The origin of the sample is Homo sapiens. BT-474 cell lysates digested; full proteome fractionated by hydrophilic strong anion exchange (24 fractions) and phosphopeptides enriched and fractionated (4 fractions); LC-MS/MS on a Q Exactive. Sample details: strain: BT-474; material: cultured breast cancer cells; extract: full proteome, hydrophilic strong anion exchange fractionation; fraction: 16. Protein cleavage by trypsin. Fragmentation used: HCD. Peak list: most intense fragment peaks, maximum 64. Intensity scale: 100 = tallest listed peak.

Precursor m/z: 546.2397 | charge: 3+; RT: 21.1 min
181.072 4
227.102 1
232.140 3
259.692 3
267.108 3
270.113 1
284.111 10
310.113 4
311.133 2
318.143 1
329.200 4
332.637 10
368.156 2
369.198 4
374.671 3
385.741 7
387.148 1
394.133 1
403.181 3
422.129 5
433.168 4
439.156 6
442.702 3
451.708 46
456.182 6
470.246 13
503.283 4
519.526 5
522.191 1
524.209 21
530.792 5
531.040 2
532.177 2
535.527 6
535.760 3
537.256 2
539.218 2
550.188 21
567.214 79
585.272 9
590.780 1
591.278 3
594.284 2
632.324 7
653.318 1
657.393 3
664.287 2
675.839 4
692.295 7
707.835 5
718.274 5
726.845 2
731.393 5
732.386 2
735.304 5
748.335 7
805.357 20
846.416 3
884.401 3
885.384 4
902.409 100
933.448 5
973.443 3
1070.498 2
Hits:
#1 [+43.0058]-HEEQPAPGYDTHGR - high, 99%
Chemical formula: C68H97N23O25; Calculated monoisotopic mass: 1635.7026 Da; Bond coverage: 12 of 13; Protein match: Tight junction protein 1 (TJP1, Q07157); Location: 1157-1170; Order taken from the database: G13-R14
Peak labels: 181.07 b_1 | 232.14 y_2 | 284.11 b_4 2+ | 310.11 b_2 | 318.14 internal PGY | 332.64 b_5 2+ | 368.16 b_6 2+ | 369.20 y_3 | 374.67 y_6 2+ | 387.15 internal EEQ | 403.18 y_7 2+ | 433.17 internal PGYD | 439.16 b_3 | 442.70 y_8-H2O 2+ | 451.71 y_8 2+ | 470.25 y_4 | 539.22 a_4 | 550.19 b_4-NH3 | 567.21 b_4 | 585.27 y_5 | 590.78 y_11-H2O 2+ | 718.27 b_6-NH3 | 735.30 b_6 | 748.34 y_6 | 805.36 y_7 | 884.40 y_8-H2O | 885.38 y_8-NH3 | 902.41 y_8 | 973.44 y_9 | 1070.50 y_10